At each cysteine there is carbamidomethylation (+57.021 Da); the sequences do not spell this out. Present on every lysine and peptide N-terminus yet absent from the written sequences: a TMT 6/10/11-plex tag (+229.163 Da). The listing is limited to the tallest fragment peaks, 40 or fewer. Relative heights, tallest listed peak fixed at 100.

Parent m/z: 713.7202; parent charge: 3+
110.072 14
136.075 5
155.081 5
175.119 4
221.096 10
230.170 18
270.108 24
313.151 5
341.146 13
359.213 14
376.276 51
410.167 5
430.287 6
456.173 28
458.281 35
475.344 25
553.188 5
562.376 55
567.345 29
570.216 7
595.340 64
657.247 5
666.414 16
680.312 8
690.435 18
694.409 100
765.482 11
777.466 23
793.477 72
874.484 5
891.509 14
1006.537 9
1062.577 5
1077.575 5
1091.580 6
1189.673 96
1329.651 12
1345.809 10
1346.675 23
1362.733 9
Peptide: EVHVVPGDADNSQSVK
Certainty: very high
Precursor mass error: +0.7 ppm; Bond coverage: 13 of 15; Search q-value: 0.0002; Stretches of unproven order: P6-D8
What each peak is: 376.276 = y1; 475.344 = y2; 562.376 = y3; 690.435 = y4; 777.466 = y5; 891.509 = y6; 1006.537 = y7; 1077.575 = y8; 1346.675 = y11; 359.213 = b1; 458.281 = b2; 595.340 = b3; 694.409 = b4; 793.477 = b5; 1062.577 = b8; 874.484 = y6-NH3; 1329.651 = y11-NH3; 430.287 = a2; 567.345 = a3; 666.414 = a4; 765.482 = a5; 155.081 = internal PG; 270.108 = internal PGD; 341.146 = internal PGDA; 456.173 = internal PGDAD; 570.216 = internal PGDADN; 110.072 = imm. H; 230.170 = intact tag

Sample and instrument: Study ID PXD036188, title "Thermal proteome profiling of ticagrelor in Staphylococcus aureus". The sample was sourced from Staphylococcus aureus. Sample conditions: tmt mix: ticagrelor doses and temperatures (2D thermal proteome profiling). Digestion was done with trypsin. The measurements were made on Q Exactive.